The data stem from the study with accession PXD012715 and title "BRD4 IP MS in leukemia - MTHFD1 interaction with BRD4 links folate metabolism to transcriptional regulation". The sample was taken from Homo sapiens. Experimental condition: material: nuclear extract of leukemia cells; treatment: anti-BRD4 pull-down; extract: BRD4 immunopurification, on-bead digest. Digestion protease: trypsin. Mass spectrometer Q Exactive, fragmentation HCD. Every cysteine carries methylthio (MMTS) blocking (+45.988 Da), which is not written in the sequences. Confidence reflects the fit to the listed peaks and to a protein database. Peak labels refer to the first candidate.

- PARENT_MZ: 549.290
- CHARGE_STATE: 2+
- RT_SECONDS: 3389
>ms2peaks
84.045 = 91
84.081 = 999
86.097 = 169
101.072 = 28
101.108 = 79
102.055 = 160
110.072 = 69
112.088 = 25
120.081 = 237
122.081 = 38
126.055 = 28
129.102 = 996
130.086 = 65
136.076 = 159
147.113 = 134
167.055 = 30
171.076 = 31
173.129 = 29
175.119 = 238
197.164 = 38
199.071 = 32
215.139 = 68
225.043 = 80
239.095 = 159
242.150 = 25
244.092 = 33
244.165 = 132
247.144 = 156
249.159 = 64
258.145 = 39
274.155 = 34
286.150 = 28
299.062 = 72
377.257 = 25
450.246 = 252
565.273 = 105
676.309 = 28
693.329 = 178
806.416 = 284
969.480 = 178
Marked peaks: {"y1+ +R": 175.119, "y3+ +FQ": 450.246, "y4+ +D": 565.273, "y5+ +Q": 693.329, "y6+ +I": 806.416, "y7+ +Y": 969.480, "y2-NH3+": 286.150, "y5-NH3+": 676.309, "b2-H2O+": 274.155, "a1+": 101.108, "a3+": 377.257, "imm Q-NH3": 84.045, "imm K-NH3": 84.081, "imm L/I": 86.097, "imm Q": 101.072, "imm R-NH3": 112.088, "imm F": 120.081, "imm Y": 136.076}
Proposed peptide: KYIQDFQR
ID confidence: 99%
Mods: none | Molecular formula: C50H76N14O14 | Calculated monoisotopic mass: 1096.5665 Da | Explained intensity: 56% | Bond coverage: 6 of 7 | Taxon: Homo sapiens | Precursor neutral mass: 1096.565 Da | Order not shown by the fragments: F6-Q7